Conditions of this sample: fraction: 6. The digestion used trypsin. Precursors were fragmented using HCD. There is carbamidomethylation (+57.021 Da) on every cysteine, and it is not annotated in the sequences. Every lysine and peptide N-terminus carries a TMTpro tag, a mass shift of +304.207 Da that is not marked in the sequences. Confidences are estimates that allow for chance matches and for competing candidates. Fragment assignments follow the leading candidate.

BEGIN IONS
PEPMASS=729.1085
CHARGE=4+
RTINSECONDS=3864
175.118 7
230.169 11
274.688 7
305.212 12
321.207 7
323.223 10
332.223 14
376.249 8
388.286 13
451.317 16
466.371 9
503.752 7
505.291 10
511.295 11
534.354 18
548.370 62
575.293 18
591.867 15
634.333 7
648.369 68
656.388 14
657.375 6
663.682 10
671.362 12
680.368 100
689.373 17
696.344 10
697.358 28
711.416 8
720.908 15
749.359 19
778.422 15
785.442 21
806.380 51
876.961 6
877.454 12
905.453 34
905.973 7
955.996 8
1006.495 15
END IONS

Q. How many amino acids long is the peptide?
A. 18 amino acid residues.

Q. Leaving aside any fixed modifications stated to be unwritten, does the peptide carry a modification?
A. Yes. The peptide carries the following: phosphorylation on S9.

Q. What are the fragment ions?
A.
y1 +K: 451.317
y2 +P: 548.370
y2²⁺: 274.688
y4²⁺ +SK: 534.354
y5²⁺ +D: 591.867
y6²⁺ +E: 656.388
y7²⁺ +E: 720.908
y8²⁺ +D: 778.422
b1 +A: 376.249
b2 +E: 505.291
b3 +E: 634.333
b4 +D: 749.359
b5 +G: 806.380
b6 +V: 905.453
b7 +T: 1006.495
y10-H3PO4²⁺: 876.961
y12-H3PO4²⁺: 955.996
a6: 877.454
tag ion: 305.212

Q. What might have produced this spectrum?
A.
- AEEDGVTGS[Phospho]QDEEDSKPK	almost certain, 99%

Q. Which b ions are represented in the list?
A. b1, b2, b3, b4, b5, b6 and b7.

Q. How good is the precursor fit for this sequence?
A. We calculate m/z 729.1100, so the error is -2.1 ppm.

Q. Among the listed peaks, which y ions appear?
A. y1, y2, y4, y5, y6, y7 and y8.

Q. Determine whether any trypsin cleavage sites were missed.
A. Count: 0.